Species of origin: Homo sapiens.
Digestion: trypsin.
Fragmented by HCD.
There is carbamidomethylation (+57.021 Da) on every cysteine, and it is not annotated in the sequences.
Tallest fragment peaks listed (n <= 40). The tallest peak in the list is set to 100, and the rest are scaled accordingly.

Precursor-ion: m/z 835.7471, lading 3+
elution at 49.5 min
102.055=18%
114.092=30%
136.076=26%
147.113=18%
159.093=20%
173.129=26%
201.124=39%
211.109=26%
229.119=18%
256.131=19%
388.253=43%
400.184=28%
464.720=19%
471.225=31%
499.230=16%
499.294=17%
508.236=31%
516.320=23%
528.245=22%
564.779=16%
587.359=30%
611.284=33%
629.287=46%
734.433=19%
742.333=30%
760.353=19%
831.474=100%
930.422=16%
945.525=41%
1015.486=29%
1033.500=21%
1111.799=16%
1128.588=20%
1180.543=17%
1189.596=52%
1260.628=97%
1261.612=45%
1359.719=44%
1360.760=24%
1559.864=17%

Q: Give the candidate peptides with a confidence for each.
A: [+42.0106]-VSNGAGTMSVSLVADENPFAQGALK (confidence 99%)

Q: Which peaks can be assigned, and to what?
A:
831.474,y8+
1260.628,y12+
1189.596,y11+
629.287,b7+
1359.719,y13+
388.253,y4+
945.525,y9+
201.124,a2+
611.284,b7-H2O+
471.225,b5+
114.092,a1+
587.359,y6+
742.333,b8-H2O+
400.184,b4+
211.109,b2-H2O+
516.320,y5+
528.245,b6+
734.433,y7+
102.055,Imm-E
229.119,b2+
147.113,y1+
499.294,y5-NH3+